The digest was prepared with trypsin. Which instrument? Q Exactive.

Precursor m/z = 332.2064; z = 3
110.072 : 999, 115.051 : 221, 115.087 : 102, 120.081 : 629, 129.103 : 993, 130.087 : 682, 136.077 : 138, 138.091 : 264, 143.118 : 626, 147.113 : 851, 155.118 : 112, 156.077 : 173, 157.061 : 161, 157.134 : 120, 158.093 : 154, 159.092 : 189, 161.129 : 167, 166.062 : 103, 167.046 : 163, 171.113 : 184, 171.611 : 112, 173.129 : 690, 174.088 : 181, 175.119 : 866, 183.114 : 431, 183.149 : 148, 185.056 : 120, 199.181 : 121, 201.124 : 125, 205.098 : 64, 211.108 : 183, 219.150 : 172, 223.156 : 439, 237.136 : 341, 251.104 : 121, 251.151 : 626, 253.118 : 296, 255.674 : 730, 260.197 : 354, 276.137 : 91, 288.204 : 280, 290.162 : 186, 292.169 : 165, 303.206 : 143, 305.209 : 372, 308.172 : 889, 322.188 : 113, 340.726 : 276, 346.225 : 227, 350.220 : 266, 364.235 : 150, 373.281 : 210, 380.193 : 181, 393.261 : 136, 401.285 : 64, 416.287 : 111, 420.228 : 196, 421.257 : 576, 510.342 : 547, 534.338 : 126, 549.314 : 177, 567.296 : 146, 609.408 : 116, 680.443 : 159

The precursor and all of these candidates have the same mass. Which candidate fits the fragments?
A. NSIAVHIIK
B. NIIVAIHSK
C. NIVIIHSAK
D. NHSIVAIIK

Option A, NSIAVHIIK.

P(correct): 99%
Fragment assignments: 110.072 = immonium H; 129.103 = y1-H2O; 130.087 = y1-NH3; 147.113 = y1; 174.088 = a2; 185.056 = b2-NH3; 255.674 = y4 2+; 260.197 = y2; 305.209 = y5 2+; 308.172 = internal AVH; 340.726 = y6 2+; 350.220 = internal VHI; 364.235 = internal HII; 373.281 = y3; 421.257 = internal IAVH; 510.342 = y4; 609.408 = y5; 680.443 = y6